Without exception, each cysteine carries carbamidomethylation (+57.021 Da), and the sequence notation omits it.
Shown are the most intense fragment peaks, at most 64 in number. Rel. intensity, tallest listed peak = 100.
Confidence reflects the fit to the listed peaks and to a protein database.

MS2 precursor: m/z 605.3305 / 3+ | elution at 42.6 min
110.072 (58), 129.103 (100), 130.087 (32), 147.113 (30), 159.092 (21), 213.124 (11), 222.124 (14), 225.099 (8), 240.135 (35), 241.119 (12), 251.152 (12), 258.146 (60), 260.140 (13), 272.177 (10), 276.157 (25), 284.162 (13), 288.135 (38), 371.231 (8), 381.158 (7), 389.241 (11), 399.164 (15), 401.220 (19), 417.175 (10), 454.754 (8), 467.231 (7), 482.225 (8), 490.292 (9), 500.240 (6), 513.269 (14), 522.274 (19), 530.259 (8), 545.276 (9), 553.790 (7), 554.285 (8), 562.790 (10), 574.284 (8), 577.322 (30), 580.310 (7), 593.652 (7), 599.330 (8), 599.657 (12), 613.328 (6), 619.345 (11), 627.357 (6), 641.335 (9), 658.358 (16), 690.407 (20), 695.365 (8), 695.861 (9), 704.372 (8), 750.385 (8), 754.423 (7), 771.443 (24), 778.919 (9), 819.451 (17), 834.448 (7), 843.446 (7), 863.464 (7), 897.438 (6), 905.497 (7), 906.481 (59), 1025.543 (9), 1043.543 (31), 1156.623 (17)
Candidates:
1. KETWILHSQ[+0.9840]ISTIEK (prob. 0.99)
Molecular formula: C82H132N20O26; Calculated mass: 1812.9622 Da; Explained intensity: 81%; Backbone bonds with an ion: 13 of 14
Fragment matches:
110.072 58 imm(H)
129.103 100 y1-H2O
130.087 32 y1-NH3
147.113 30 y1
159.092 21 imm(W)
213.124 11 unassigned
222.124 14 unassigned
225.099 8 internal HS
240.135 35 b2-H2O
241.119 12 b2-NH3
251.152 12 internal LH
258.146 60 b2
260.140 13 internal TW-CO
272.177 10 unassigned
276.157 25 y2
284.162 13 unassigned
288.135 38 internal TW
371.231 8 y3-H2O
381.158 7 unassigned
389.241 11 y3
399.164 15 unassigned
401.220 19 y7-H2O^2
417.175 10 unassigned
454.754 8 b7^2
467.231 7 unassigned
482.225 8 unassigned
490.292 9 y4
500.240 6 unassigned
513.269 14 y9-H2O^2
522.274 19 y9^2
530.259 8 internal ETWI
545.276 9 b4
553.790 7 b9-H2O^2
554.285 8 b9-NH3^2
562.790 10 b9^2
574.284 8 unassigned
577.322 30 y5
580.310 7 unassigned
593.652 7 unassigned
599.330 8 parent-H2O^3
599.657 12 parent-NH3^3
613.328 6 unassigned
619.345 11 unassigned
627.357 6 unassigned
641.335 9 b5-NH3
658.358 16 b5
690.407 20 y6
695.365 8 unassigned
695.861 9 unassigned
704.372 8 b12-H2O^2
750.385 8 unassigned
754.423 7 b6-NH3
771.443 24 b6
778.919 9 y13^2
819.451 17 y7
834.448 7 b14^2
843.446 7 y14^2
863.464 7 unassigned
897.438 6 unassigned
905.497 7 unassigned
906.481 59 y8
1025.543 9 unassigned
1043.543 31 y9
1156.623 17 y10

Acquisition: The specimen is from Homo sapiens. Protease for the digest: trypsin. Peptides were fragmented with HCD.